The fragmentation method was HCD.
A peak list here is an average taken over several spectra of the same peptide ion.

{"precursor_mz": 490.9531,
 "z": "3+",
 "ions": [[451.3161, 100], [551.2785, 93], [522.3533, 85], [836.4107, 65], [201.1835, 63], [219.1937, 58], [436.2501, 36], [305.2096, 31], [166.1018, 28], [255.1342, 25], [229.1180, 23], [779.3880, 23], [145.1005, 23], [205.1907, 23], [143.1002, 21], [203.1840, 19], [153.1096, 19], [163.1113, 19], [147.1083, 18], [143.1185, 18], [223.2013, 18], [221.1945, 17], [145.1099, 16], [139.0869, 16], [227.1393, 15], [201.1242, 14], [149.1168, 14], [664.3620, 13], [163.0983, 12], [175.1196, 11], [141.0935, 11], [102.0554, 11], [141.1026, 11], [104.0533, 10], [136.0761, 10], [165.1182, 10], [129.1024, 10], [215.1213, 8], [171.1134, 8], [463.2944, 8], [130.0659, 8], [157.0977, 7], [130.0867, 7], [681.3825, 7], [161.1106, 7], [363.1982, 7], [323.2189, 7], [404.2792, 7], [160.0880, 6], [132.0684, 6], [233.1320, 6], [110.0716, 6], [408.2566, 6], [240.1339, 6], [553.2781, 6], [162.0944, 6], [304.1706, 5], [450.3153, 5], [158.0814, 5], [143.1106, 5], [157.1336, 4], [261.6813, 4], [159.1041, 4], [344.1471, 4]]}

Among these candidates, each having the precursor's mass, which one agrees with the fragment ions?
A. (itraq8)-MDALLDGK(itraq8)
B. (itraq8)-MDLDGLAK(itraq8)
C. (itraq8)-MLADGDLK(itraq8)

(itraq8)-MDLDGLAK(itraq8), listed as B. Matched b and y ions stand at 3 for A, 8 for B and 2 for C.

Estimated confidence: firm
Ion assignments:
- 104.0533: Imm-M
- 261.6813: y2++
- 305.2096: whole tag
- 344.1471: int DLD
- 408.2566: a1
- 436.2501: b1
- 451.3161: y1
- 522.3533: y2
- 551.2785: b2
- 664.3620: b3
- 779.3880: b4
- 836.4107: b5